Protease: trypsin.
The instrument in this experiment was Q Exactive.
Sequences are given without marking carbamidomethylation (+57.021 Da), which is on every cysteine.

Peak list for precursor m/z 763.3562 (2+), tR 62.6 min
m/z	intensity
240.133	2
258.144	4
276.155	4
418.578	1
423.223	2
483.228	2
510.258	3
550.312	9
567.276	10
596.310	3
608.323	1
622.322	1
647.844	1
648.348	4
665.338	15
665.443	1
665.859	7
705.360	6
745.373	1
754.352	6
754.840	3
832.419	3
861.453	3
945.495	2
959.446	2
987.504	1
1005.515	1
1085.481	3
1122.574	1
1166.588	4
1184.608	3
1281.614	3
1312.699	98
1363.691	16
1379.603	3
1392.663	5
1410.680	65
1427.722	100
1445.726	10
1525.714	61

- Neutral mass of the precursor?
  Applying (m/z − 1.00728) × 2 yields 1524.698 Da.

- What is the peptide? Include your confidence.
  DPNRLS(ph)PVGSFEK
Reliability: 99%
Not ruled out: n/a

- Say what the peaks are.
    258.14 y2-H2O
  276.16 y2
  423.22 y3
  483.23 b4
  510.26 y4
  567.28 y5
  596.31 b5
  608.32 y11-H3PO4++
  665.34 b6-H3PO4
  745.37 y7-H2O
  754.35 parent-H2O++
  754.84 parent-NH3++
  832.42 y8-H3PO4
  861.45 b8-H3PO4
  945.50 y9-H3PO4
  959.45 b8
  1005.52 b10-H3PO4
  1085.48 b10-H2O
  1281.61 b12-H3PO4
  1312.70 y12-H3PO4
  1379.60 b12
  1392.66 y12-H2O
  1410.68 y12
  1525.71 parent

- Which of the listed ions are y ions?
  y2, y3, y4, y5 and y12.

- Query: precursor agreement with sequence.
  We calculate m/z 763.3560, so the error is +0.3 ppm.